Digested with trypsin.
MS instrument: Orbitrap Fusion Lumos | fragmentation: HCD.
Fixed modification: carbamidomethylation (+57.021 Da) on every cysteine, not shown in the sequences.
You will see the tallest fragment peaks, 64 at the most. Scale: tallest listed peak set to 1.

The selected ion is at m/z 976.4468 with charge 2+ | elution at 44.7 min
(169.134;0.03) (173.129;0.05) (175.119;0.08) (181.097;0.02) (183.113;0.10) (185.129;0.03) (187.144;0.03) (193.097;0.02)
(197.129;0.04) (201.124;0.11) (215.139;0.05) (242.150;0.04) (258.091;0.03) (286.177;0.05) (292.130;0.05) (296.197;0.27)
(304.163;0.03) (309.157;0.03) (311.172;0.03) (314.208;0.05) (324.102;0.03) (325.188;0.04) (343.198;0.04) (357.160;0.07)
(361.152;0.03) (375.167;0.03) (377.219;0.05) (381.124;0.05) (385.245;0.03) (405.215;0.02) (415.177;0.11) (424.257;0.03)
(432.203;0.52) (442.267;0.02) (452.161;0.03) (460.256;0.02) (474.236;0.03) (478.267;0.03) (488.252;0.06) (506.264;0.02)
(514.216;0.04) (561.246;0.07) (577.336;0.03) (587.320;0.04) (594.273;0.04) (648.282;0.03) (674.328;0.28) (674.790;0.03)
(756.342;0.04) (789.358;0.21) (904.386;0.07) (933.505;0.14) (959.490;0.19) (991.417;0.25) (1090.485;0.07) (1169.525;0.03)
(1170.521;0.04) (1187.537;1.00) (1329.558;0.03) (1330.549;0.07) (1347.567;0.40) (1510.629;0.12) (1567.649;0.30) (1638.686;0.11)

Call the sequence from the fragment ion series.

Precursor: m/z 976.4468; charge: 2+; neutral mass: 1950.879 Da.

We read the y series from the C-terminus, starting from water plus a proton (19.018):
y1 175.119: +156.101 = R
y3 432.203: +257.084 = possibly C(+57.02) + P, or E + Q
y4 561.246: +129.043 = E
y5 674.328: +113.082 = L/I
y6 789.358: +115.030 = D
y7 904.386: +115.028 = D
y8 991.417: +87.031 = S
y9 1090.485: +99.068 = V
y10 1187.537: +97.052 = P
y11 1347.567: +160.030 = C(+57.02)
y12 1510.629: +163.062 = Y
y13 1567.649: +57.020 = G
y14 1638.686: +71.037 = A
Delta (MH+ - last y): 313.20 = a gap of unknown composition

b series, N-terminal residue first, counted from a proton (1.007):
b2 201.124: +200.117 = possibly L/I + S, or T + V
b3 314.208: +113.084 = L/I
b4 385.245: +71.037 = A
b5 442.267: +57.022 = G

Combined: {200.117}LAGYCPVSDDLE{257.084}R. These steps give only the mass of each gap. L = Leu or Ile.

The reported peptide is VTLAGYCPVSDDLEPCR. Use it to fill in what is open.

- VT: calculated 200.116, observed 200.117
- PC(cam): calculated 257.083, observed 257.084
Total: 1950.882 Da calculated, 1950.879 Da from the precursor.

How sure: 0.99
Identified fragments: {"y10": 1187.54, "y3": 432.20, "y11": 1347.57, "y13": 1567.65, "y5": 674.33, "b3-18": 296.20, "y8": 991.42, "y6": 789.36, "y12": 1510.63, "b2": 201.12, "y14": 1638.69, "y3-17": 415.18, "b2-18": 183.11, "y1": 175.12, "y7": 904.39, "y4": 561.25, "internal CPV": 357.16, "y9": 1090.49, "y11-17": 1330.55, "internal TL": 215.14, "b3": 314.21, "a2": 173.13, "internal AGY": 292.13, "internal TLA": 286.18, "internal GYC": 381.12, "internal LAG": 242.15, "internal PV": 197.13, "internal TLAG": 343.20, "internal PVSDD": 514.22, "b6-18": 587.32, "y10(2+)": 594.27, "y10-17": 1170.52, "internal PV-28": 169.13, "y11-18": 1329.56, "b5-18": 424.26, "y10-18": 1169.53, "internal AGYC": 452.16, "b4": 385.25, "internal TL-28": 187.14, "internal LA": 185.13, "internal CP": 258.09, "internal YC": 324.10, "b5": 442.27, "internal LAGY": 405.22}